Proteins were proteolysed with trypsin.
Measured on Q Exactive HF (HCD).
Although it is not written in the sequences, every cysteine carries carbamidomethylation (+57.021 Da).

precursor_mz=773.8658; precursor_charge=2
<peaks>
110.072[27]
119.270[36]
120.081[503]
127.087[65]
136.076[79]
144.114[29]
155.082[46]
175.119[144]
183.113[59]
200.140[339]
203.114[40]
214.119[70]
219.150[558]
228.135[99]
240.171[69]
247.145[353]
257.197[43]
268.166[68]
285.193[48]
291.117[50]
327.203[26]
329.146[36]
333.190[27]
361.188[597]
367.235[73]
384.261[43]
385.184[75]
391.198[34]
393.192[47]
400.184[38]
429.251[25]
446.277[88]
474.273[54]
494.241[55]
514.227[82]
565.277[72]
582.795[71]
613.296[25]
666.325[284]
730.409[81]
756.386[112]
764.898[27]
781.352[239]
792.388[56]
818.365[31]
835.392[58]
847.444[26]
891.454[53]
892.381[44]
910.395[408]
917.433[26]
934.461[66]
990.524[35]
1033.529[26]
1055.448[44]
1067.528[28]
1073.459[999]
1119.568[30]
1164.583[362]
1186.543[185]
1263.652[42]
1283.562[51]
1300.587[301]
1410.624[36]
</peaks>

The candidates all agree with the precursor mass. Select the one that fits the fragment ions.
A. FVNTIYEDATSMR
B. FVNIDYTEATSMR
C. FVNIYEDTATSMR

FVNIYEDTATSMR, listed as C. Matched fragment ions of the b and y series: 8 for A, 10 for B and 13 for C.

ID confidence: 0.99
Fragment matches:
mz,ion
175.119,y1
393.192,y3
494.241,y4
565.277,y5
666.325,y6
781.352,y7
910.395,y8
1073.459,y9
1186.543,y10
1300.587,y11
247.145,b2
361.188,b3
474.273,b4
892.381,y8-H2O
1055.448,y9-H2O
1283.562,y11-NH3
219.150,a2
333.190,a3
446.277,a4
200.140,internal-NI-CO
214.119,internal-VN
228.135,internal-NI
327.203,internal-VNI
391.198,internal-NIY
120.081,F immonium
136.076,Y immonium